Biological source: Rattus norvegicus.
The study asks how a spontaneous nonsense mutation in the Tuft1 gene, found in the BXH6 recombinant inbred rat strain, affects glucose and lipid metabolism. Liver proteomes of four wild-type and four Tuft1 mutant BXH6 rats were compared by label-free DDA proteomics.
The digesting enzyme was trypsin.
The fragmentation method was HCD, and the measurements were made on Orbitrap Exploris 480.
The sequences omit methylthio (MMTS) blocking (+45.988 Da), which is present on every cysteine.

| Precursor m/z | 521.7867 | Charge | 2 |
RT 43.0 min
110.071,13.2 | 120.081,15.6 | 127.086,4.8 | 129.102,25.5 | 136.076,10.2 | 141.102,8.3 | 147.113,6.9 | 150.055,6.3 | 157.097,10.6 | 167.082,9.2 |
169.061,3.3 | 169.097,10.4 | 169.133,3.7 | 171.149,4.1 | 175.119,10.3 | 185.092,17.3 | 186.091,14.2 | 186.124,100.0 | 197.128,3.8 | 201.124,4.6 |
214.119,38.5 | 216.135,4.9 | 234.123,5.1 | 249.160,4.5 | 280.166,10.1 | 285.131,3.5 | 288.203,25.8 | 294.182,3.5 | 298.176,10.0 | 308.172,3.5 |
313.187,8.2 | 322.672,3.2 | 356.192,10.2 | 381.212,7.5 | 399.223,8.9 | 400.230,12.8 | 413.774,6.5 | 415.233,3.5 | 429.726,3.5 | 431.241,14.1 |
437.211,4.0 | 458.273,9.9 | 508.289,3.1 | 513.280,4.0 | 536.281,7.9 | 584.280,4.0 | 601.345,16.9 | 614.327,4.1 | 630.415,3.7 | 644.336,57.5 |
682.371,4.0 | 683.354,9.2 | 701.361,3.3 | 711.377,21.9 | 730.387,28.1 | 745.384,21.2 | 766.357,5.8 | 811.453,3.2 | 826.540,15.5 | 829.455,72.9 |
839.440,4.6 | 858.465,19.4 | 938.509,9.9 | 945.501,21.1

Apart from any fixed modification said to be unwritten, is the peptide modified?
No reportable modification.

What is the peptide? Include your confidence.
- NVVEGIHFK - confident, 99%

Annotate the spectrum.
110.071: H immonium; 120.081: F immonium; 129.102: y_1-H2O; 147.113: y_1; 186.124: a_2; 214.119: b_2; 294.182: y_2; 308.172: internal GIH; 313.187: b_3; 399.223: internal VEGI; 415.233: y_7(2+); 431.241: y_3; 437.211: internal EGIH; 601.345: y_5; 730.387: y_6; 811.453: y_7-H2O; 829.455: y_7

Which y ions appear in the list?
y1, y2, y3, y5, y6 and y7.

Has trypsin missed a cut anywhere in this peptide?
No missed cleavages.